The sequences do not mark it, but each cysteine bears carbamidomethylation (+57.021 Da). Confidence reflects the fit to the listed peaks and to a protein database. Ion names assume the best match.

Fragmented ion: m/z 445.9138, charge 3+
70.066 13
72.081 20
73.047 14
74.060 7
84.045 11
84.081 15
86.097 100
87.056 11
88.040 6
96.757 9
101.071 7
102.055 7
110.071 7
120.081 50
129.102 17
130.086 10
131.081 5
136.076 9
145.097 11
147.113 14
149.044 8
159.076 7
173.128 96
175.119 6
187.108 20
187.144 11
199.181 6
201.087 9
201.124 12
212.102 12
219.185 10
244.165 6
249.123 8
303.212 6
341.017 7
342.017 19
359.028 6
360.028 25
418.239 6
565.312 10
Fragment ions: 147.113 = y1 | 74.060 = y1²⁺ | 303.212 = y2 | 418.239 = y3 | 565.312 = y4 | 201.124 = b2 | 129.102 = y1-H2O | 130.086 = y1-NH3 | 173.128 = a2 | 131.081 = GT-CO internal | 159.076 = GT internal | 201.087 = AE internal | 72.081 = Imm-V | 84.045 = Imm-E-H2O | 84.081 = Imm-K-NH3 | 86.097 = Imm-L/I | 88.040 = Imm-D | 102.055 = Imm-E | 120.081 = Imm-F
Top hit: SLGTAEVIFDRK
Estimated confidence: 0.90
Monoisotopic mass: 1334.7194 Da | Backbone bonds with an ion: 5 of 11 | Observed mass: 1334.720 Da | Residues whose order the peaks leave open: S1-L2, G3-I8

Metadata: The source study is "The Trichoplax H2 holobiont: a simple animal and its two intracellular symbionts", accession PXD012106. The sample derives from Trichoplax sp. H2. Sample details: material: whole animals. Proteolytic enzyme: trypsin. Spectra were acquired by HCD fragmentation; the instrument was Q Exactive.